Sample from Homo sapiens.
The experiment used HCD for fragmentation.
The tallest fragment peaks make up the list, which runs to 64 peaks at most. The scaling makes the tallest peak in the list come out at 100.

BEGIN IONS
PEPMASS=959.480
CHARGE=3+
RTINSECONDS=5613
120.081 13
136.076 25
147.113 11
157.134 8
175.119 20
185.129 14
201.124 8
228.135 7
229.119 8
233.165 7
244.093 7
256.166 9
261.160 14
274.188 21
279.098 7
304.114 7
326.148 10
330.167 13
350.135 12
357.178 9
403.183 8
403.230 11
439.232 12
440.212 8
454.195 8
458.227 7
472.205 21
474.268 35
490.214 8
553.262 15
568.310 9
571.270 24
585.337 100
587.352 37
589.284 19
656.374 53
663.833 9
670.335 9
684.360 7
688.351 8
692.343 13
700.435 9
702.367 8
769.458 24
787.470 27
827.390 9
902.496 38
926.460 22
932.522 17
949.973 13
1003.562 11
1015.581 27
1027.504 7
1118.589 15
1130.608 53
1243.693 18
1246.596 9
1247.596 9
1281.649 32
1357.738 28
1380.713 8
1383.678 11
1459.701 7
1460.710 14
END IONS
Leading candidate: VSDTSVVLSMDNNR[Deamidated]NLDLDSIIAEVR
Confidence: 0.90
Other contenders: none in contention
Intensity explained: 48%
Bond coverage: 17 of 25
Source protein: Keratin, type II cytoskeletal 4 (KRT4, P19013)
Protein positions: 287-312
Organism: Homo sapiens
Precursor neutral mass: 2875.418 Da
Peak labels: y1 = 175.12; y2 = 274.19; y3 = 403.23; y4 = 474.27; y5 = 587.35; y6 = 700.44; y7 = 787.47; y8 = 902.50; y9 = 1015.58; y10 = 1130.61; y11 = 1243.69; y12 = 1357.74; y25+++ = 926.46; b4 = 403.18; b5 = 490.21; b6 = 589.28; b7 = 688.35; y7-H2O = 769.46; b5-H2O = 472.21; b6-H2O = 571.27; IA-CO internal = 157.13; IA internal = 185.13; LS internal = 201.12; NL internal = 228.14; LD internal = 229.12; SDT internal = 304.11